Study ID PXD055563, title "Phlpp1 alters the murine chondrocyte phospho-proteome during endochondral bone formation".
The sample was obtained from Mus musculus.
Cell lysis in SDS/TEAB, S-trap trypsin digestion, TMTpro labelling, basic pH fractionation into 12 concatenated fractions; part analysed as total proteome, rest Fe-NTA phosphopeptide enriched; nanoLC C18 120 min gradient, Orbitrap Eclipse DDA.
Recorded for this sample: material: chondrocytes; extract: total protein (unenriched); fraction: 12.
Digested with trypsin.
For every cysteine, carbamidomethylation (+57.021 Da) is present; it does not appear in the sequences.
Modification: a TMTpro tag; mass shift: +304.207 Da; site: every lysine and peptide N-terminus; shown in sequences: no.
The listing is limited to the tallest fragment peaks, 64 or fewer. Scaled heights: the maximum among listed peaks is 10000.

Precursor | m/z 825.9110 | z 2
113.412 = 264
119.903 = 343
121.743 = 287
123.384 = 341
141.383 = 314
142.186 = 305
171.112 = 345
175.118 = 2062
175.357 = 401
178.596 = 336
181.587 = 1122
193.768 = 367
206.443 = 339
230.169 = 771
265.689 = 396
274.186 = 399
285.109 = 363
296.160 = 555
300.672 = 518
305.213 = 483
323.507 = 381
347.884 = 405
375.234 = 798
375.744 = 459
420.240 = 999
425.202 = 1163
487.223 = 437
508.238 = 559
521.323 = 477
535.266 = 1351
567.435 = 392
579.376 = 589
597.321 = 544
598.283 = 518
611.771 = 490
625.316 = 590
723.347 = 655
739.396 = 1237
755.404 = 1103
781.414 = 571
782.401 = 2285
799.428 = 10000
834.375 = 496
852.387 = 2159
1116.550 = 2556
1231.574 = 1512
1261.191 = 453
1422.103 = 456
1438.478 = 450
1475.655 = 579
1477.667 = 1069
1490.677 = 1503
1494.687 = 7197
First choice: DDTSEPPTETVR
How sure: 99%
Molecular formula: C62[13C]7H112N16[15N]2O28 | Bonds covered: 7 of 11 | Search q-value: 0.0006 | Protein: Alpha-2-macroglobulin (A2M, Q7SIH1) | Residues: 723-734 | Organism: Bos taurus | Specificity: one end was not made by the enzyme | Order not fixed by the main ion series: T3-S4, P6-E9
Annotation: y(1) = 175.12 | y(2) = 274.19 | int PPT = 296.16 | tag ion = 305.21 | y(3) = 375.23 | b(1) = 420.24 | int EPPT = 425.20 | b(2) = 535.27 | int PPTETV = 625.32 | b(4) = 723.35 | y(7)-H2O = 781.41 | y(7)-NH3 = 782.40 | y(7) = 799.43 | b(5)-H2O = 834.38 | b(5) = 852.39 | y(10) = 1116.55 | y(11) = 1231.57